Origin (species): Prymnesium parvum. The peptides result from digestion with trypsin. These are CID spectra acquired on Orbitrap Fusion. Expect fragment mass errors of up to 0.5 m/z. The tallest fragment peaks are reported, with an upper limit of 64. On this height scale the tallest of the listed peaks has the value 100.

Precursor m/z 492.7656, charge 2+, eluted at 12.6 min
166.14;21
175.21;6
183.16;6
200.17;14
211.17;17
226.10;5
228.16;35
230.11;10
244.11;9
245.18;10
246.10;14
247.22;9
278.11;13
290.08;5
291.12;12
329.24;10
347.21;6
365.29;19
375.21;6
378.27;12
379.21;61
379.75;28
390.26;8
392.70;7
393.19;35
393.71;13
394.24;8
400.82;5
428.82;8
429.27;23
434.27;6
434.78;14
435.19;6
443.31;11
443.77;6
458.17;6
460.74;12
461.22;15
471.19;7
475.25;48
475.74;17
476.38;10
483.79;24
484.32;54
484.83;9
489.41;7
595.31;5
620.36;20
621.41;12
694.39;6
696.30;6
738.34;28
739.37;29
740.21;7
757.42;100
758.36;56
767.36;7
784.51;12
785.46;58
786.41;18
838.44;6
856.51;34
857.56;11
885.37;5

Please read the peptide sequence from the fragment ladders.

The neutral mass is 983.517 Da for the 2+ precursor at m/z 492.7656.

y series, C-terminal residue first, counted from water plus a proton (19.018):
y 291.12: +272.10 = a gap (residues unknown)
y 390.26: +99.14 = V
y 489.41: +99.15 = V
y 620.36: +130.95 = M
y 757.42: +137.06 = H
y 885.37: +127.95 = K/Q
Final y -> MH+: 99.15 = V

Stepping through the b ions from the N-terminus, beginning from a proton (1.007):
b2 228.16: +227.15 = possibly A + R, or K/Q + V, or L/I + N (order not shown)
b3 365.29: +137.13 = H
b5 595.31: +230.02 = possibly D + D, or E + T, or M + V (order not shown)
b6 694.39: +99.08 = V
b8 838.44: +144.05 = possibly G + S (order not shown)
Delta (MH+ - H2O - last b): 128.07 = K/Q

Sequence with mass gaps: V(K/Q)HMVV<gap 144.05>(K/Q).

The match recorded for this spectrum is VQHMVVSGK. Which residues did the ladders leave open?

144.05: SG, 144.053 by calculation
Whole peptide: calculated 983.522 Da, measured 983.517.

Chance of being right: 0.99
Peak identities:
- 200.17: a2
- 211.17: b2-NH3
- 228.16: b2
- 245.18: y5++
- 291.12: y3
- 347.21: b3-H2O
- 365.29: b3
- 379.21: y7++
- 390.26: y4
- 443.31: y8++
- 471.19: y5-H2O
- 483.79: precursor-H2O++
- 489.41: y5
- 595.31: b5
- 620.36: y6
- 694.39: b6
- 739.37: y7-H2O
- 740.21: y7-H2O iso1
- 757.42: y7
- 758.36: y7 iso1
- 838.44: b8
- 885.37: y8